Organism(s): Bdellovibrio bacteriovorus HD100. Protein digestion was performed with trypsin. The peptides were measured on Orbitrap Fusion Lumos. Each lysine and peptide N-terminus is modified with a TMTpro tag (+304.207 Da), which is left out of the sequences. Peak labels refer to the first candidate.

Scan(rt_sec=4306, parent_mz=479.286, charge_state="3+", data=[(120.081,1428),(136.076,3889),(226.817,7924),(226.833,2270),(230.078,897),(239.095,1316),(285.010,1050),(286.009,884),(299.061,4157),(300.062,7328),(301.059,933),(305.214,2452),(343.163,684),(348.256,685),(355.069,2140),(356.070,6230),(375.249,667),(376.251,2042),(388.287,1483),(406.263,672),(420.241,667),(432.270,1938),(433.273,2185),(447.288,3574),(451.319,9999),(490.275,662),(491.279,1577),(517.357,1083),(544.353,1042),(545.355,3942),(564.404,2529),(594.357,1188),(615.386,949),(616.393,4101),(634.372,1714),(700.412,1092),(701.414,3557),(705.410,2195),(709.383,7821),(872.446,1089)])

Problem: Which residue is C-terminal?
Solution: Lysine (K)

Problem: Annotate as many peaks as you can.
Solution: y1 451.319 | y2 564.404 | b1 376.251 | b2 447.288 | b3 594.357 | b4 709.383 | b5 872.446 | a1 348.256 | Imm-F 120.081 | Imm-Y 136.076 | cleaved tag 305.214

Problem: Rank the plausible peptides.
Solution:
1) AAFDYLK	confident, 99%

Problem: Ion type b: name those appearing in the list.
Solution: b1, b2, b3, b4 and b5.

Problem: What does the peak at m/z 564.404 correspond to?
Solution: The ion observed at m/z 564.404 is y2. It represents the last 2 residues (LK), charge 1+.

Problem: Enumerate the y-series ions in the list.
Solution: y1 and y2.